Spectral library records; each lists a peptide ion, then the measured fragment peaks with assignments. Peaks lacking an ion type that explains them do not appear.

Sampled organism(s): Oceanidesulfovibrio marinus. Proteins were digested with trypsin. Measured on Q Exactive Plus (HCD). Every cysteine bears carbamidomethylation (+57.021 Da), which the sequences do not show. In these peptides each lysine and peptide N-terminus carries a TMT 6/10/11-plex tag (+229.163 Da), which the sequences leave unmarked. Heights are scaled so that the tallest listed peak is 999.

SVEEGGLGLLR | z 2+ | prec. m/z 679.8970
158.0923 121 y1-NH3
175.1189 839 y1
230.1700 999 cleaved tag
271.1760 215 y2-NH3
289.2070 92 a1
317.2020 311 b1
388.2746 81 a2
416.2705 135 b2
545.3147 217 b3
670.8906 284 prec-H2O++
674.3569 147 b4
685.4360 290 y7
788.3973 149 b6
814.4783 196 y8
901.4823 110 b7
943.5214 169 y9
958.5036 301 b8
1042.5872 130 y10
1071.5868 213 b9
1184.6759 108 b10
Assignment confidence: 99%

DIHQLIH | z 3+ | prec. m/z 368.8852
101.0713 92 Imm-Q
110.0715 999 Imm-H
156.0766 761 y1
230.1700 121 cleaved tag
251.1499 59 y2-H2O
269.1602 91 y2
298.1731 64 b3++
324.1842 111 y5++
345.1965 477 b1
362.2024 301 b4++
380.7269 47 y6++
382.2438 32 y3
410.2310 33 b5-NH3++
418.7443 47 b5++
430.2851 123 a2
458.2771 219 b2
492.2916 62 y4-H2O
493.2753 65 y4-NH3
595.3394 97 b3
Assignment confidence: 98%

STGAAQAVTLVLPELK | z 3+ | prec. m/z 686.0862
230.1697 127 cleaved tag
340.1856 110 LPE internal
358.2302 249 y4++
376.2746 318 y1
489.3586 254 y2
546.3079 85 b4
617.3448 79 b5
618.4031 58 y3
715.4537 999 y4
745.4028 171 b6
816.4397 174 b7
828.5377 198 y5
915.5080 80 b8
927.6060 89 y6
998.5450 141 b9-H2O
1016.5565 46 b9
Assignment confidence: 99%

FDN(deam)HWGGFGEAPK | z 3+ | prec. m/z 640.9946
110.0714 227 Imm-H
120.0808 100 Imm-F
159.0914 717 Imm-W
187.0709 33 GE internal
205.0967 29 GF internal
230.1697 222 cleaved tag
237.1676 102 y2++
244.1075 39 WG internal
258.1080 40 GEA internal
301.1286 77 WGG internal
324.1448 27 HW internal
372.6785 420 b4++
376.2747 278 y1
377.2378 28 b1
456.7132 31 b5-H2O++
465.7177 121 b5++
473.3275 999 y2
485.2229 53 b6-H2O++
492.2648 159 b2
494.2289 211 b6++
513.7343 54 b7-H2O++
522.7396 303 b7++
544.3646 306 y3
596.2733 72 b8++
607.2914 340 b3
624.7840 122 b9++
634.9877 36 prec-H2O+++
657.8436 29 y10++
673.4072 82 y4
689.3052 177 b10++
716.3574 28 a4
724.8244 63 b11++
726.3386 60 b4-H2O
730.4286 275 y5
744.3502 488 b4
877.4967 73 y6
934.5180 80 y7
991.5398 163 y8
1177.6169 26 y9
Assignment confidence: 99%

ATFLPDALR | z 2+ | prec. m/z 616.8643
112.0870 44 Imm-R-NH3
120.0809 85 Imm-F
157.1084 26 y1-H2O
157.1332 30 AL-CO internal
158.0923 98 y1-NH3
175.1188 708 y1
185.1281 31 AL internal
213.0867 128 PD internal
230.1699 416 cleaved tag
271.1758 82 y2-NH3
273.2120 130 a1
284.1232 99 PDA internal
301.2067 224 b1
342.2135 41 y3-NH3
359.2393 999 y3
374.2585 23 a2
397.2072 35 LPDA internal
402.2544 128 b2
521.3281 39 a3
549.3231 254 b3
554.2926 104 y5-NH3
571.3199 98 y5
607.8586 98 prec-H2O++
634.4106 60 a4
662.4070 456 b4
684.4034 40 y6
831.4727 67 y7
874.4864 431 b6
932.5197 120 y8
945.5237 130 b7
1058.5994 64 b8
Assignment confidence: 99%